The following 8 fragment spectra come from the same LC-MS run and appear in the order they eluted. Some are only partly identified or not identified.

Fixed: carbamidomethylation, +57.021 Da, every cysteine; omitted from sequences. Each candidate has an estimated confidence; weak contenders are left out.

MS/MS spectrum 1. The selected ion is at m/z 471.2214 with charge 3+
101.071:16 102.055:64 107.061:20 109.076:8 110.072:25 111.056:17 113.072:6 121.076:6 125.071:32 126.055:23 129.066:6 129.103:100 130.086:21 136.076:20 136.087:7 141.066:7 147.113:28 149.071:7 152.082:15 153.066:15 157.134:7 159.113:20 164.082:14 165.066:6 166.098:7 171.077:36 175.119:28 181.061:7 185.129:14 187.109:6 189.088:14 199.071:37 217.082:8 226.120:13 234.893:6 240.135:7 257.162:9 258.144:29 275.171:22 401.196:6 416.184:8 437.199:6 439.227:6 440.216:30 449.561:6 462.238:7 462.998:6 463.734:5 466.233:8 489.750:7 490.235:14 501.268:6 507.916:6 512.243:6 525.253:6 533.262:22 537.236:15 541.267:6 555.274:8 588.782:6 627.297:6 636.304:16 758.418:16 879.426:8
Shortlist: unidentified

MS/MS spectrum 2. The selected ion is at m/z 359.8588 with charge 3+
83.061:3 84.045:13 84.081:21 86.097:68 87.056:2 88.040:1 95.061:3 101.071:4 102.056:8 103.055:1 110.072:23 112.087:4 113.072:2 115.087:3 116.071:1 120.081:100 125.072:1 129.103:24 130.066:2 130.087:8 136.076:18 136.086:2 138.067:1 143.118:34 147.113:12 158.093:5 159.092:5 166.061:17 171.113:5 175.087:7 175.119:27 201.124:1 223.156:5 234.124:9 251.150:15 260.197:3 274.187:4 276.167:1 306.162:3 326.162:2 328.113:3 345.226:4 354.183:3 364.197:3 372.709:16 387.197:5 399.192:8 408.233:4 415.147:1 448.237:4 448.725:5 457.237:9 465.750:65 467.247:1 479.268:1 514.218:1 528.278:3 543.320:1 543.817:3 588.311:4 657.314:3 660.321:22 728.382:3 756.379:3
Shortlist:
1. FWRENAVR: highly likely
Formula: C49H72N16O12
Residues the ladder does not order: E4-N5
Peaks accounted for:
83.061 3 ?
84.045 13 immonium E-H2O
84.081 21 ?
86.097 68 ?
87.056 2 immonium N
88.040 1 ?
95.061 3 ?
101.071 4 ?
102.056 8 immonium E
103.055 1 ?
110.072 23 ?
112.087 4 immonium R-NH3
113.072 2 ?
115.087 3 ?
116.071 1 ?
120.081 100 immonium F
125.072 1 ?
129.103 24 ?
130.066 2 ?
130.087 8 ?
136.076 18 ?
136.086 2 ?
138.067 1 ?
143.118 34 ?
147.113 12 ?
158.093 5 y1-NH3
159.092 5 immonium W
166.061 17 ?
171.113 5 ?
175.087 7 ?
175.119 27 y1
201.124 1 ?
223.156 5 ?
234.124 9 ?
251.150 15 ?
260.197 3 ?
274.187 4 y2
276.167 1 ?
306.162 3 a2
326.162 2 ?
328.113 3 ?
345.226 4 y3
354.183 3 prec-NH3+++
364.197 3 y6-NH3++
372.709 16 y6++
387.197 5 ?
399.192 8 ?
408.233 4 ?
415.147 1 ?
448.237 4 ?
448.725 5 ?
457.237 9 y7-NH3++
465.750 65 y7++
467.247 1 ?
479.268 1 ?
514.218 1 ?
528.278 3 ?
543.320 1 ?
543.817 3 ?
588.311 4 y5
657.314 3 ?
660.321 22 ?
728.382 3 ?
756.379 3 ?

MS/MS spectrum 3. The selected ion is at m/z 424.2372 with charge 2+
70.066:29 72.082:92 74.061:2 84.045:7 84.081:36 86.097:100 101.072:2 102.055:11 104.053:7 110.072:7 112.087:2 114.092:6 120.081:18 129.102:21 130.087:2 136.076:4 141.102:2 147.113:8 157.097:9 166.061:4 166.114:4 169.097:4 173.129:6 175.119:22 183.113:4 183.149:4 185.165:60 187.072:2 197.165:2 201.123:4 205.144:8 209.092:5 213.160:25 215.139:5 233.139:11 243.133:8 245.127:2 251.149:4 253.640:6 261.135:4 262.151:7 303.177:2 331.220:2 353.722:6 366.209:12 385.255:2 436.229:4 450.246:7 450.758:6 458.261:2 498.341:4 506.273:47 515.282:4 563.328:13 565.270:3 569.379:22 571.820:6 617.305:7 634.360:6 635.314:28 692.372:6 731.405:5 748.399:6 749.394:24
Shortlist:
1. VIEPFSR: more likely than not
Peaks accounted for:
70.066 29 immonium P
72.082 92 immonium V
74.061 2 ?
84.045 7 immonium E-H2O
84.081 36 ?
86.097 100 immonium L/I
101.072 2 ?
102.055 11 immonium E
104.053 7 ?
110.072 7 ?
112.087 2 immonium R-NH3
114.092 6 ?
120.081 18 immonium F
129.102 21 ?
130.087 2 ?
136.076 4 ?
141.102 2 ?
147.113 8 ?
157.097 9 ?
166.061 4 ?
166.114 4 ?
169.097 4 ?
173.129 6 ?
175.119 22 y1
183.113 4 ?
183.149 4 ?
185.165 60 a2
187.072 2 ?
197.165 2 ?
201.123 4 ?
205.144 8 ?
209.092 5 ?
213.160 25 b2
215.139 5 internal IE-CO
233.139 11 ?
243.133 8 internal IE
245.127 2 y2-NH3
251.149 4 ?
253.640 6 y4++
261.135 4 ?
262.151 7 y2
303.177 2 ?
331.220 2 ?
353.722 6 ?
366.209 12 ?
385.255 2 ?
436.229 4 ?
450.246 7 ?
450.758 6 ?
458.261 2 ?
498.341 4 ?
506.273 47 y4
515.282 4 ?
563.328 13 ?
565.270 3 ?
569.379 22 ?
571.820 6 ?
617.305 7 y5-H2O
634.360 6 ?
635.314 28 y5
692.372 6 ?
731.405 5 ?
748.399 6 y6
749.394 24 ?
Probably co-isolated: VGELFQR (2+), giving 157.097 [b2] | 303.177 [y2] | 450.246 [y3] | 563.328 [y4] | 692.372 [y5] | 749.394 [y6]

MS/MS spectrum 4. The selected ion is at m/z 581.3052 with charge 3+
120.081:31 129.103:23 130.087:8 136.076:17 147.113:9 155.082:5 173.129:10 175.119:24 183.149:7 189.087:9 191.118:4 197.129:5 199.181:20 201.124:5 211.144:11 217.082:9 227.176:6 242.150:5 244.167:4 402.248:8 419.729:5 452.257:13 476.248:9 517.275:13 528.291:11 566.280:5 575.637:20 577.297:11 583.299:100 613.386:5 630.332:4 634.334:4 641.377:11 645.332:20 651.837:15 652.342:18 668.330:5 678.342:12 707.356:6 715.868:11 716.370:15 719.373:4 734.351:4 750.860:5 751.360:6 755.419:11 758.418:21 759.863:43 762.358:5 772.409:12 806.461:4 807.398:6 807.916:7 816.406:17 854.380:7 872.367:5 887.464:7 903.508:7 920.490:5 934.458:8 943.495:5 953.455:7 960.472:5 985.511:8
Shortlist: unassigned

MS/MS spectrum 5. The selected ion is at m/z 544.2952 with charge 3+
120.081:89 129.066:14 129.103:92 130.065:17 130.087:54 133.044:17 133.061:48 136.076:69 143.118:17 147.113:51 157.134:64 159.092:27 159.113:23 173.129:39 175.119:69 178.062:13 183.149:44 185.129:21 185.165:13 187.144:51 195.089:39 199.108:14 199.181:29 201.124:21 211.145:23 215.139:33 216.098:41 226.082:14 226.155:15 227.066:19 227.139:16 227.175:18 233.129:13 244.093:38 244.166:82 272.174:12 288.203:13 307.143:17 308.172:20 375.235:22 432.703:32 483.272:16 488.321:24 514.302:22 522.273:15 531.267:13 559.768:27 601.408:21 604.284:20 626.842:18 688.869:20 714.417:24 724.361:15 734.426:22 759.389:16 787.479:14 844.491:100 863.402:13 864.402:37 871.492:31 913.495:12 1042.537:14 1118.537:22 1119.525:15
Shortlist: none found

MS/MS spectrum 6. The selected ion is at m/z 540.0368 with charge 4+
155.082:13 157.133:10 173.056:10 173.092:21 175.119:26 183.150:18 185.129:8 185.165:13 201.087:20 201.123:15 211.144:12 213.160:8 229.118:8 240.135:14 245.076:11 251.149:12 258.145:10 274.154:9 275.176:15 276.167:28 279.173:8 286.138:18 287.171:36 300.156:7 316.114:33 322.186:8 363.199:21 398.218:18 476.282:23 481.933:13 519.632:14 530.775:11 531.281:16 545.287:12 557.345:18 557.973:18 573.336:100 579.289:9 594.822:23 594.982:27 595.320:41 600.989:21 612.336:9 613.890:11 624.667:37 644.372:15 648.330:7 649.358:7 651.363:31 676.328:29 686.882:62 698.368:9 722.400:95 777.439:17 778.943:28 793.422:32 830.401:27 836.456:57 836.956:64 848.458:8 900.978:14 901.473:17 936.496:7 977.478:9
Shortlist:
1. DGLAEDLAALKQRLEEETR: almost certain
Formula: C90H153N27O34
Residues the ladder does not order: D1-G2, Q12-E17
Peaks accounted for:
155.082 13 ?
157.133 10 ?
173.056 10 b2
173.092 21 ?
175.119 26 y1
183.150 18 ?
185.129 8 ?
185.165 13 ?
201.087 20 ?
201.123 15 ?
211.144 12 ?
213.160 8 ?
229.118 8 ?
240.135 14 ?
245.076 11 ?
251.149 12 ?
258.145 10 a3
274.154 9 ?
275.176 15 ?
276.167 28 y2
279.173 8 ?
286.138 18 b3
287.171 36 ?
300.156 7 internal DLA
316.114 33 internal AED
322.186 8 ?
363.199 21 ?
398.218 18 ?
476.282 23 ?
481.933 13 y12+++
519.632 14 y13+++
530.775 11 y8++
531.281 16 ?
545.287 12 ?
557.345 18 ?
557.973 18 y14+++
573.336 100 ?
579.289 9 ?
594.822 23 y9++
594.982 27 ?
595.320 41 ?
600.989 21 y15+++
612.336 9 ?
613.890 11 ?
624.667 37 y16+++
644.372 15 ?
648.330 7 ?
649.358 7 ?
651.363 31 y10++
676.328 29 ?
686.882 62 y11++
698.368 9 ?
722.400 95 y12++
777.439 17 ?
778.943 28 y13++
793.422 32 ?
830.401 27 ?
836.456 57 y14++
836.956 64 y14++ isotope
848.458 8 ?
900.978 14 y15++
901.473 17 y15++ isotope
936.496 7 y16++
977.478 9 ?

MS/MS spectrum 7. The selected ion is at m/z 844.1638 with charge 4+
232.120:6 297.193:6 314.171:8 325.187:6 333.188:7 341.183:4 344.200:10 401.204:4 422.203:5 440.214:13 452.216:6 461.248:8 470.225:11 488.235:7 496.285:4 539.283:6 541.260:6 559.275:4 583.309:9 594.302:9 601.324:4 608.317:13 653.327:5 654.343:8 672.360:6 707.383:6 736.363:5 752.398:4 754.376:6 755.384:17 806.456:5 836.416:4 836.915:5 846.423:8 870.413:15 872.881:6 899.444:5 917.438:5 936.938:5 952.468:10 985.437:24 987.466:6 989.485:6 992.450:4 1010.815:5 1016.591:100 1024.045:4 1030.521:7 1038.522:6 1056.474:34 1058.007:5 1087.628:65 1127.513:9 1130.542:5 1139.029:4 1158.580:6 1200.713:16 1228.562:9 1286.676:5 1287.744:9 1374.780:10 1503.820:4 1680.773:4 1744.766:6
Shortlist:
1. MVIPGGIDVNTYLQKPSQGM[+15.9949]TAADDFFQGTR: highly likely
Formula: C147H229N39O48S2
Residues the ladder does not order: M1-I3, P4-T11, Y12-Q14, P16-M20, G29-R31
Peaks accounted for:
232.120 6 ?
297.193 6 ?
314.171 8 ?
325.187 6 internal IPGG
333.188 7 y3
341.183 4 ?
344.200 10 b3
401.204 4 ?
422.203 5 ?
440.214 13 internal PGGID
452.216 6 ?
461.248 8 y4
470.225 11 ?
488.235 7 ?
496.285 4 ?
539.283 6 internal PGGIDV
541.260 6 ?
559.275 4 ?
583.309 9 ?
594.302 9 ?
601.324 4 ?
608.317 13 y5
653.327 5 ?
654.343 8 ?
672.360 6 ?
707.383 6 ?
736.363 5 ?
752.398 4 ?
754.376 6 ?
755.384 17 y6
806.456 5 ?
836.416 4 ?
836.915 5 ?
846.423 8 ?
870.413 15 y7
872.881 6 y16++
899.444 5 ?
917.438 5 ?
936.938 5 y17++
952.468 10 ?
985.437 24 y8
987.466 6 ?
989.485 6 ?
992.450 4 y18-NH3++
1010.815 5 y28+++
1016.591 100 ?
1024.045 4 ?
1030.521 7 ?
1038.522 6 ?
1056.474 34 y9
1058.007 5 ?
1087.628 65 ?
1127.513 9 y10
1130.542 5 ?
1139.029 4 y20++
1158.580 6 ?
1200.713 16 ?
1228.562 9 y11
1286.676 5 ?
1287.744 9 ?
1374.780 10 ?
1503.820 4 ?
1680.773 4 y16-CH4SO
1744.766 6 y16
Probably co-isolated: ALESSIAPIVIFASNR (2+), giving 314.171 [b3] | 401.204 [b4] | 488.235 [b5] | 594.302 [y5] | 601.324 [b6] | 672.360 [b7] | 707.383 [y6] | 806.456 [y7] | 1016.591 [y9] | 1087.628 [y10] | 1200.713 [y11] | 1287.744 [y12] | 1374.780 [y13] | 1503.820 [y14]

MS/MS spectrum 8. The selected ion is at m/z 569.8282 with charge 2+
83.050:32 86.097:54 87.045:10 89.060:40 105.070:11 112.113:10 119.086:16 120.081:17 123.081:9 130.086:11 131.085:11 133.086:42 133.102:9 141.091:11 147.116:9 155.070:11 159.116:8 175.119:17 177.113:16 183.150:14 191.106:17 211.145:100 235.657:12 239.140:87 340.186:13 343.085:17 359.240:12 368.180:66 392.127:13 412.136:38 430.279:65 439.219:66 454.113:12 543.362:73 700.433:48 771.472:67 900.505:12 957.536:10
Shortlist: no peptide assigned

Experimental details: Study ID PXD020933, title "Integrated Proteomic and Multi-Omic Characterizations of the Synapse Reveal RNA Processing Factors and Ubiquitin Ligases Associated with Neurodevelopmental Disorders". Organisms in this study: Homo sapiens and Mus musculus. Sample conditions: strain: hiPSC-derived induced neurons; material: induced neurons; time: 3 weeks; extract: postsynaptic density fraction. The enzyme used for digestion was trypsin. Instrument: Q Exactive, HCD.